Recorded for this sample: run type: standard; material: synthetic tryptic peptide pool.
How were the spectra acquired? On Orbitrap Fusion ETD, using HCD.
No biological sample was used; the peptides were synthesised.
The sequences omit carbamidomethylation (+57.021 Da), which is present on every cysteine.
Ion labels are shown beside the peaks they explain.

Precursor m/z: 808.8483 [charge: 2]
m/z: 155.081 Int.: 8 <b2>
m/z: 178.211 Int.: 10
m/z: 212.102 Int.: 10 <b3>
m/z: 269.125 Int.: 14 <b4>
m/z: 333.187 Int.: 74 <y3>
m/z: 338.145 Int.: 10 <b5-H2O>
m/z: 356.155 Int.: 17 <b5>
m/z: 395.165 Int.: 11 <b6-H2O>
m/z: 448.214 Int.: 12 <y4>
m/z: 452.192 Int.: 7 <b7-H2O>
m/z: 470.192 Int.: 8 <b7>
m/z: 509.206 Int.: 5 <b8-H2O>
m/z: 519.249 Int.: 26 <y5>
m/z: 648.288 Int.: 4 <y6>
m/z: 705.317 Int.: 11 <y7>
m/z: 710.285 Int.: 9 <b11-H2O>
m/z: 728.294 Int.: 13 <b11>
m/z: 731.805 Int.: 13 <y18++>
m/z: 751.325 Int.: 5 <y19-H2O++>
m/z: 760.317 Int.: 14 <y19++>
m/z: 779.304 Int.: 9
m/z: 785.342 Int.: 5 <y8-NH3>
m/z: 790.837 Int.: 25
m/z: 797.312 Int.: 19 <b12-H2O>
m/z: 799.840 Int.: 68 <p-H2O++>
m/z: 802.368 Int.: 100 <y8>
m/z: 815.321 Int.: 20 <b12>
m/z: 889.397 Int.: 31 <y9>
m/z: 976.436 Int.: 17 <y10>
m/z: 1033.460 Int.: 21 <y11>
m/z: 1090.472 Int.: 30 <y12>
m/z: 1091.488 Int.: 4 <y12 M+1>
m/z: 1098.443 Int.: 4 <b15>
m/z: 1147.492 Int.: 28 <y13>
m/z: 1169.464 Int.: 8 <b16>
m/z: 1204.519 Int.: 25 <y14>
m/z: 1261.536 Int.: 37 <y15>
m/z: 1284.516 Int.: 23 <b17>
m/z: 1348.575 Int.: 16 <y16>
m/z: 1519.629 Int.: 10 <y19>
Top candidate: PGGGSGGGGGSSPGEADTGR
P(correct): 0.99
PTMs: none | Error: -0.1 ppm | Matched intensity: 94% | Bonds covered: 17 of 19 | Termini: one end was not made by the enzyme | Residues whose order the peaks leave open: T18-R20